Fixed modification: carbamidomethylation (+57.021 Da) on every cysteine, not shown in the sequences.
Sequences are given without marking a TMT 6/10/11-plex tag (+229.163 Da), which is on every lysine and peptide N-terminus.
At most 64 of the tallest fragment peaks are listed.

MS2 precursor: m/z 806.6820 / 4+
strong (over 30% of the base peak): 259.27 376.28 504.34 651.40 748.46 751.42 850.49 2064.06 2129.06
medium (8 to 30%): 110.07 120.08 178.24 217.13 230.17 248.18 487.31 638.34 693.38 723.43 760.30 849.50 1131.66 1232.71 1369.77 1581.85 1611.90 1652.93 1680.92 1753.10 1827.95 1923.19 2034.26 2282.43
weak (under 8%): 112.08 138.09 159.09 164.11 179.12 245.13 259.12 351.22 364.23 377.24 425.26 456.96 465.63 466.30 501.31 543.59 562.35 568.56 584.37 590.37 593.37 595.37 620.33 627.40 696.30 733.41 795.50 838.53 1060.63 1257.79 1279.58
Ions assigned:
y1 +K: 376.28
y2 +Q: 504.34
y3 +F: 651.40
y4 +P: 748.46
y5 +T: 849.50
y5++: 425.26
b1 +F: 377.24
b4 +SSS: 638.34
b5 +I: 751.42
b6 +V: 850.49
b8 +PL: 1060.63
b9 +A: 1131.66
b10 +T: 1232.71
b11 +H: 1369.77
b13 +PD: 1581.85
b14 +V: 1680.92
b15 +M(+15.99): 1827.95
b17 +WD: 2129.06
y2-NH3: 487.31
b4-H2O: 620.33
b5-H2O: 733.41
a5: 723.43
a14: 1652.93
int. PF-CO: 217.13
int. PF: 245.13
int. PDVM(+15.99)WD: 760.30
immonium H: 110.07
immonium F: 120.08
immonium W: 159.09
whole tag: 230.17
Candidate sequences:
* FSSSIVPLATHPDVM(+15.99)WDFVTPFQK	0.90
Modifications: oxidation on M15
Chemical formula: C146[13C]8H229N31[15N]2O40S
Calculated monoisotopic mass: 3222.6829 Da
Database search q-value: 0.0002
Protein: UV DNA damage endonuclease (uvsE, P45864)
Species: Bacillus subtilis
Residues whose order the peaks leave open: P7-L8, P12-D13, W16-D17, F18-V19

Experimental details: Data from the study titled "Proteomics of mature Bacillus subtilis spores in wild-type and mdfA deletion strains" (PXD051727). Sample species: Bacillus subtilis PY79. Experimental condition: strain: PY79; material: mature spores; extract: high pH reversed-phase peptide fraction; fraction: 7. Proteins were subjected to digestion with trypsin. The instrument in this experiment was Orbitrap Fusion.